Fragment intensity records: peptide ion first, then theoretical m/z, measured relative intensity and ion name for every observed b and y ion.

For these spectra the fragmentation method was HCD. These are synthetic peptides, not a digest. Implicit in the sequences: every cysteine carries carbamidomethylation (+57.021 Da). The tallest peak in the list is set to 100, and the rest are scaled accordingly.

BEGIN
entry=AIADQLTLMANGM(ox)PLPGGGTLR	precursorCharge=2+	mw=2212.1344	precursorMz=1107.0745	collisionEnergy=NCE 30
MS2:
175.12; 9 <y1>
185.13; 10 <b2>
256.17; 4 <b3>
371.19; 4 <b4>
389.25; 2 <y3>
446.27; 3 <y4>
499.25; 14 <b5>
503.29; 4 <y5>
612.34; 12 <b6>
657.37; 100 <y7>
713.38; 12 <b7>
826.47; 9 <b8>
867.50; 66 <y9>
957.51; 3 <b9>
1014.54; 4 <y10>
1071.56; 21 <y11>
1185.60; 16 <y12>
1256.64; 17 <y13>
1387.68; 12 <y14>
1601.81; 8 <y16>
END

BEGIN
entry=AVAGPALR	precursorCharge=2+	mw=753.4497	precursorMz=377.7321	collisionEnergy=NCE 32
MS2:
171.11; 23 <b2>
175.12; 48 <y1>
228.65; 8 <y4^2>
242.15; 3 <b3>
257.16; 2 <y5^2>
288.20; 3 <y2>
359.24; 4 <y3>
456.29; 13 <y4>
513.31; 31 <y5>
584.35; 100 <y6>
683.42; 2 <y7>
END

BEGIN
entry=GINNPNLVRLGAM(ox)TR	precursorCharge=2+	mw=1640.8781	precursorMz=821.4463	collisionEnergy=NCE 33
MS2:
171.11; 26 <b2>
175.12; 100 <y1>
276.17; 33 <y2>
285.16; 45 <b3>
399.20; 22 <b4>
496.25; 9 <b5>
516.80; 5 <y9^2>
551.26; 15 <y5>
622.35; 29 <y11^2>
664.34; 16 <y6>
679.37; 10 <y12^2>
723.38; 11 <b7>
822.45; 13 <b8>
978.55; 20 <b9>
1091.63; 6 <b10>
END

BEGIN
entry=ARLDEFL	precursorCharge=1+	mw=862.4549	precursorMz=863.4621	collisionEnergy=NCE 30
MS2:
228.15; 15 <b2>
279.17; 7 <y2>
341.23; 10 <b3>
456.26; 100 <b4>
585.30; 45 <b5>
732.37; 23 <b6>
END

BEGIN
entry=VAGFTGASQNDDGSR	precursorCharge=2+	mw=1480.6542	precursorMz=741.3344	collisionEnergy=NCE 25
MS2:
171.11; 14 <b2>
175.12; 3 <y1>
228.13; 21 <b3>
262.15; 2 <y2>
319.17; 15 <y3>
375.20; 21 <b4>
434.20; 16 <y4>
476.25; 17 <b5>
503.71; 2 <y10^2>
533.27; 8 <b6>
549.23; 8 <y5>
554.24; 26 <y11^2>
604.31; 16 <b7>
627.77; 18 <y12^2>
656.28; 47 <y13^2>
663.27; 23 <y6>
691.34; 3 <b8>
691.80; 26 <y14^2>
791.33; 23 <y7>
819.40; 4 <b9>
878.36; 78 <y8>
933.44; 2 <b10>
949.40; 28 <y9>
1006.42; 100 <y10>
1048.47; 2 <b11>
1107.47; 92 <y11>
1163.50; 3 <b12>
1254.53; 4 <y12>
1311.56; 15 <y13>
1382.59; 2 <y14>
END

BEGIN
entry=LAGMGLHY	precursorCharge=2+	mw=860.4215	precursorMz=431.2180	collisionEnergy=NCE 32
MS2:
182.08; 5 <y1>
185.13; 39 <b2>
242.15; 10 <b3>
319.14; 100 <y2>
430.21; 2 <b5>
432.22; 5 <y3>
489.25; 15 <y4>
620.29; 6 <y5>
677.31; 42 <y6>
748.34; 41 <y7>
END

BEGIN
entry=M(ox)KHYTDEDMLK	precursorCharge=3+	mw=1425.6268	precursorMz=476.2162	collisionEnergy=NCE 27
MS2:
147.11; 73 <y1>
207.10; 10 <b3^2>
260.20; 26 <y2>
276.14; 16 <b2>
288.63; 10 <b4^2>
339.16; 26 <b5^2>
375.67; 5 <y6^2>
391.24; 37 <y3>
396.67; 30 <b6^2>
413.20; 44 <b3>
426.19; 7 <y7^2>
461.19; 10 <b7^2>
506.26; 37 <y4>
507.73; 14 <y8^2>
518.71; 100 <b8^2>
576.26; 31 <b4>
584.23; 37 <b9^2>
635.31; 48 <y5>
640.30; 17 <y10^2>
640.77; 13 <b10^2>
677.31; 5 <b5>
750.33; 96 <y6>
792.33; 4 <b6>
851.38; 54 <y7>
1014.44; 10 <y8>
1036.40; 14 <b8>
1167.44; 16 <b9>
END

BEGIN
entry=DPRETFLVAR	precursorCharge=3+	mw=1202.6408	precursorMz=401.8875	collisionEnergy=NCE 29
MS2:
173.12; 2 <y3^2>
175.12; 32 <y1>
213.09; 2 <b2>
229.66; 2 <y4^2>
246.16; 37 <y2>
249.62; 2 <b4^2>
300.14; 3 <b5^2>
345.22; 100 <y3>
369.19; 2 <b3>
458.31; 63 <y4>
496.29; 3 <y8^2>
498.23; 3 <b4>
544.81; 2 <y9^2>
599.28; 16 <b5>
605.38; 9 <y5>
746.35; 13 <b6>
859.43; 3 <b7>
END

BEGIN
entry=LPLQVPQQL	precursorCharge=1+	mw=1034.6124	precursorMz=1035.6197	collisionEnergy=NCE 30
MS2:
211.14; 13 <b2>
260.16; 17 <y2>
324.23; 6 <b3>
388.22; 4 <y3>
452.29; 69 <b4>
485.27; 100 <y4>
551.36; 64 <b5>
584.34; 14 <y5>
776.47; 5 <b7>
904.53; 3 <b8>
END

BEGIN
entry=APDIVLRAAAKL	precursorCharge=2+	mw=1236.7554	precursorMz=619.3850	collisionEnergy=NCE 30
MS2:
169.10; 25 <b2>
260.20; 41 <y2>
284.12; 53 <b3>
331.23; 17 <y3>
397.21; 34 <b4>
477.83; 18 <y9^2>
496.28; 16 <b5>
535.34; 17 <y10^2>
553.84; 45 <b11^2>
583.87; 100 <y11^2>
629.41; 16 <y6>
742.49; 51 <y7>
836.50; 17 <b8>
841.56; 62 <y8>
907.54; 47 <b9>
954.65; 24 <y9>
978.57; 92 <b10>
1069.67; 34 <y10>
END

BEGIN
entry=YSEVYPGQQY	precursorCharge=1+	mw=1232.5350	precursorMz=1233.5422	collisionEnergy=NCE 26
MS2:
310.14; 1 <y2>
380.15; 1 <b3>
479.21; 4 <b4>
592.27; 100 <y5>
642.28; 2 <b5>
755.34; 20 <y6>
924.41; 4 <b8>
1052.47; 4 <b9>
END

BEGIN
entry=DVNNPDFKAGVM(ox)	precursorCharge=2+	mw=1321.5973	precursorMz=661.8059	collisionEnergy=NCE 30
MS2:
166.05; 38 <y1>
215.10; 21 <b2>
265.12; 4 <y2>
322.14; 4 <y3>
329.15; 18 <b3>
393.18; 10 <y4>
440.72; 29 <y8^2>
443.19; 17 <b4>
521.28; 17 <y5>
668.34; 21 <y6>
783.37; 14 <y7>
880.42; 100 <y8>
994.47; 13 <y9>
1108.51; 5 <y10>
1157.56; 4 <b11>
END

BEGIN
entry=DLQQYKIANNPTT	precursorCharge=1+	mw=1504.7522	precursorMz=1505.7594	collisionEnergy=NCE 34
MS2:
221.11; 1 <y2>
229.12; 21 <b2>
318.17; 12 <y3>
357.18; 61 <b3>
432.21; 4 <y4>
485.24; 98 <b4>
546.25; 2 <y5>
617.29; 1 <y6>
648.30; 91 <b5>
730.37; 3 <y7>
776.39; 12 <b6>
858.47; 23 <y8>
889.48; 100 <b7>
960.51; 41 <b8>
1021.53; 7 <y9>
1074.56; 19 <b9>
1149.59; 2 <y10>
1188.60; 23 <b10>
1285.65; 2 <b11>
1386.70; 1 <b12>
1390.73; 2 <y12>
END